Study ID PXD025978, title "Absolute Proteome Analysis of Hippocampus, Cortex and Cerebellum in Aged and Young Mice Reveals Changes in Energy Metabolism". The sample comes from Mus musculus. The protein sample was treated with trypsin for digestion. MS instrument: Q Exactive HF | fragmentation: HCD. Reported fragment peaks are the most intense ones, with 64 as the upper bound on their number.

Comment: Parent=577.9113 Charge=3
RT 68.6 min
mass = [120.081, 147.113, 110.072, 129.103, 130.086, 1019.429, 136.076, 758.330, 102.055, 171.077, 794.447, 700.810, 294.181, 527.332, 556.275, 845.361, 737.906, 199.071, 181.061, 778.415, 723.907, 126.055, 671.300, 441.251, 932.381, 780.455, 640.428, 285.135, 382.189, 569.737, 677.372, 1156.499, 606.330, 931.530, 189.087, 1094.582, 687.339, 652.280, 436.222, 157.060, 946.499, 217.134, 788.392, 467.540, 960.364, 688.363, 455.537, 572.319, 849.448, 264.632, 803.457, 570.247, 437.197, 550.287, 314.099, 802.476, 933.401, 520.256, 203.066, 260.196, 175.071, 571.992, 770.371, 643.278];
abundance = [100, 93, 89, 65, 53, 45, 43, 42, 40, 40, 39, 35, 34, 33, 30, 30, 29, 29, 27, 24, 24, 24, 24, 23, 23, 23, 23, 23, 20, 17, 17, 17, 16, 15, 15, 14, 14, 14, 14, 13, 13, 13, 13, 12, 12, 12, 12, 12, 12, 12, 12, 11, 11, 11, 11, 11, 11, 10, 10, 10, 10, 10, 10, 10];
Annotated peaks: y1 = 147.113, y2 = 294.181, y3 = 441.251, y4 = 556.275, y5 = 671.300, y6 = 758.330, y7 = 845.361, y9 = 1019.429, y10 = 1156.499, y11^2 = 652.280, y12^2 = 700.810, y12^3 = 467.540, y1-H2O = 129.103, y1-NH3 = 130.086, y10-H2O^2 = 569.737, y11-H2O^2 = 643.278, b2-H2O = 199.071, b3-H2O = 314.099, a1 = 102.055, a2 = 189.087, internal SS-H2O = 157.060, internal SS = 175.071, internal SD = 203.066, internal FH = 285.135, internal PFH = 382.189, immonium H = 110.072, immonium F = 120.081
Suggested sequence: ESDPFHSSSSDDFFK (99%)
Theoretical neutral mass: 1730.7060 Da
Precursor error: +3.5 ppm
Bonds covered: 11 of 14
Residues the ladder does not order: E1-D3